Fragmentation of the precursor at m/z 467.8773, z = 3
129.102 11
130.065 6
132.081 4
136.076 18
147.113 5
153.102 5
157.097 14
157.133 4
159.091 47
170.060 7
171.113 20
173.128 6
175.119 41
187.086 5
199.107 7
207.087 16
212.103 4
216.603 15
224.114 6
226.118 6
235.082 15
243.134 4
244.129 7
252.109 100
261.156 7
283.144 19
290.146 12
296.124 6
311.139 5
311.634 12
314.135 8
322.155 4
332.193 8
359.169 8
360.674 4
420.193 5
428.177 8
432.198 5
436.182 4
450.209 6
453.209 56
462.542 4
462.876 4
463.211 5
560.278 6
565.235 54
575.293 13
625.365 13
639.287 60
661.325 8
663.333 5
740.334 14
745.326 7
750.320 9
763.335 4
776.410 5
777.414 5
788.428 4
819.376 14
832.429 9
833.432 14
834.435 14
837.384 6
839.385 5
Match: HNPTDPTWYDR
ID confidence: 99%
Modified residues: none
Molecular formula: C62H84N18O20
Precursor mass error: -0.6 ppm
Bonds covered: 8 of 10
Protein match: Transketolase 2 (tktB, P33570)
Protein positions: 46-56
Species: Escherichia coli
Order taken from the database: H1-N2, P3-T4
Labelled peaks:
136.08,immonium Y
159.09,immonium W
171.11,int PT-CO
175.12,y1
199.11,int PT
212.10,int NP
216.60,b4-H2O^2
224.11,a2
235.08,b2-NH3
252.11,b2
290.15,y2
296.12,int PTD-H2O
311.14,y4-H2O^2
311.63,y4-NH3^2
314.14,int PTD
428.18,int NPTD
432.20,b4-H2O
436.18,y3-NH3
450.21,b4
453.21,y3
565.24,b5
639.29,y4
740.33,y5
745.33,b7-H2O
763.34,b7
819.38,y6-H2O
837.38,y6

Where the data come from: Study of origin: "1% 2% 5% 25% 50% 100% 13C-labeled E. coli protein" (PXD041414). This one is from Escherichia coli. Escherichia coli was grown in M9 medium with glucose at several 13C atom abundances (natural abundance up to 99%) to provide partially labelled proteomes for developing and testing Aerith, a software tool that simulates and visualises isotopic envelopes of labelled peptides and metabolites. A few 50% runs were re-acquired with different precursor isolation windows. Conditions of this sample: material: cells; medium: M9 minimal medium with glucose; extract: TCA-acetone protein extract, FASP tryptic digest; treatment: 13C-glucose labelling; dose: 5% 13C atom abundance. Protease for the digest: trypsin. Fragmentation by HCD; spectra measured on Orbitrap Fusion.